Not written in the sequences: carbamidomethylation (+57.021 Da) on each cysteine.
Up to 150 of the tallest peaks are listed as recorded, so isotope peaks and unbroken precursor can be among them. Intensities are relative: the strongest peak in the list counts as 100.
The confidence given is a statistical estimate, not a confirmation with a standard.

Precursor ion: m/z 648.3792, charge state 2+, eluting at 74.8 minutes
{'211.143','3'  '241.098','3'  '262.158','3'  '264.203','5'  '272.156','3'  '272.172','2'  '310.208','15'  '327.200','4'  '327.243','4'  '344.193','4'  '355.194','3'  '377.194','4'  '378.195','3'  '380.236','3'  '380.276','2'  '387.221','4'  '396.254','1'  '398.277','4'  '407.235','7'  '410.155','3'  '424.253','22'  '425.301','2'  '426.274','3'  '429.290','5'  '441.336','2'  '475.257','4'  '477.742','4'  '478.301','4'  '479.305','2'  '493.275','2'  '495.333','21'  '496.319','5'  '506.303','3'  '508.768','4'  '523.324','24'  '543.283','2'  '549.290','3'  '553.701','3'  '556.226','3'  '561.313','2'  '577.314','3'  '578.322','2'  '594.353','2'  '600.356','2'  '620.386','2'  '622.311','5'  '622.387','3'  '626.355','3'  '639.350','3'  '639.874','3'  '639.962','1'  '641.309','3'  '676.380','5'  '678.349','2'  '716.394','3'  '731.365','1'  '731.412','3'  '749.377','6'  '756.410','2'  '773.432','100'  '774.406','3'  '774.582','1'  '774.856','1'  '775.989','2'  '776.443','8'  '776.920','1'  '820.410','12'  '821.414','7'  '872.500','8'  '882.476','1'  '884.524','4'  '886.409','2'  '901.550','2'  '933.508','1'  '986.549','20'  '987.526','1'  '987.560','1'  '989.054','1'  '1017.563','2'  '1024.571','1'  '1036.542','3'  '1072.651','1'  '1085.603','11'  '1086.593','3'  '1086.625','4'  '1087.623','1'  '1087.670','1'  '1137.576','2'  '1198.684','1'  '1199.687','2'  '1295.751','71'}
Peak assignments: 773.432 y7+, 387.221 y7++, 872.500 y8+ +V, 327.200 b3+ +INV, 424.253 b4+ +P, 523.324 b5+ +V, 594.353 b6+ +A, 756.410 y7-NH3+, 407.235 b4-NH3+, 506.303 b5-NH3+, 639.874 parent-NH3++, 1295.751 parent+
Rank 1: INVPVAIFHGTK, 0.85
Molecular formula: C61H98N16O15
Calculated monoisotopic mass: 1294.7398 Da
Intensity explained: 48%
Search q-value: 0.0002
Protein match: Alpha/beta hydrolase (BKM63_21320, A0A1J7CJX4)
Location: 242-253
Organism: Flavobacterium johnsoniae
Measured neutral mass: 1294.744 Da
Order not shown by the fragments: I1-V3, I7-K12

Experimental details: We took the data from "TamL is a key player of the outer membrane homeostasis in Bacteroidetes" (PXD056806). This sample is of Flavobacterium johnsoniae origin. Conditions of this sample: medium: CYE medium. Digestion protease: trypsin. MS instrument: timsTOF Pro.